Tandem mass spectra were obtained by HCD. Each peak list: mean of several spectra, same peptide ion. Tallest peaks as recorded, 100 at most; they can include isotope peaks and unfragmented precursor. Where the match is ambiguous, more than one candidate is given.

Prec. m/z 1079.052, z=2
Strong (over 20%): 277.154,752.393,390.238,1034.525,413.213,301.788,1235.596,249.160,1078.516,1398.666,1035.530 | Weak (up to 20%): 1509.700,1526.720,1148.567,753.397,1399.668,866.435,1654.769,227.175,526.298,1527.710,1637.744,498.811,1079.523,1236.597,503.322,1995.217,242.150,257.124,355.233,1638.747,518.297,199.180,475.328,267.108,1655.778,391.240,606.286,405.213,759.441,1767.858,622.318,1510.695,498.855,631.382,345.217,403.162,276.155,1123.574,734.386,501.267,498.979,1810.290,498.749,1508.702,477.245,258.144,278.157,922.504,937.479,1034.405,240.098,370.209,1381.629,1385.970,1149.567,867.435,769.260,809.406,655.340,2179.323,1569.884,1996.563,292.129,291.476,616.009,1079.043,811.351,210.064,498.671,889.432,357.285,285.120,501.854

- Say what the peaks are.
  277.15 [b2] | 752.39 [y6] | 390.24 [b3] | 1034.53 [y9] | 413.21 [y3] | 1235.60 [y11] | 249.16 [a2] | 1398.67 [y12] | 1035.53 [y9 M+1] | 1509.70 [y13-NH3] | 1526.72 [y13] | 1148.57 [y10] | 753.40 [y6 M+1] | 1399.67 [y12 M+1] | 866.44 [y7] | 1654.77 [y14] | 227.18 [int(LL)] | 526.30 [y4] | 1527.71 [y13 M+1] | 1637.74 [y14-NH3] | 1236.60 [y11 M+1] | 503.32 [b4] | 242.15 [int(LQ)] | 257.12 [int(QQ)] | 355.23 [int(LLQ)] | 1638.75 [y14-NH3 M+1] | 199.18 [int(LL-CO)] | 475.33 [a4] | 267.11 [int(HE)] | 1655.78 [y14 M+1] | 391.24 [b3 M+1] | 606.29 [int(PEIHE)] | 759.44 [b6] | 1767.86 [y15] | 622.32 [int(PANPEI)] | 1510.70 [y13-NH3 M+1] | 631.38 [b5] | 276.16 [y2] | 1123.57 [b9] | 734.39 [y6-H2O] | 1508.70 [y13-H2O] | 477.25 [int(PEIH)] | 258.14 [y2-H2O] | 278.16 [b2 M+1] | 922.50 [b7] | 937.48 [y8] | 370.21 [int(LQQ)] | 1381.63 [y12-NH3] | 1149.57 [y10 M+1] | 867.44 [y7 M+1] | 655.34 [y5] | 292.13 [int(QF[Oxidation])] | 1079.04 [prec 2+]

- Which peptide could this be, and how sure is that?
  YLLLQQF[Oxidation]SNPANPEIHEK [high]

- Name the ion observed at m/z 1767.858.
  That's y15 at m/z 1767.858, in other words the last 15 residues (LQQFSNPANPEIHEK), charge 1+.

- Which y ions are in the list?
  y2, y3, y4, y5, y6, y7, y8, y9, y10, y11, y12, y13, y14 and y15.

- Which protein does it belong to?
  Cysteine synthase A (cysK, P0ABK5), residues 138 to 155.

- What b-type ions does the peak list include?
  b2, b3, b4, b5, b6, b7 and b9.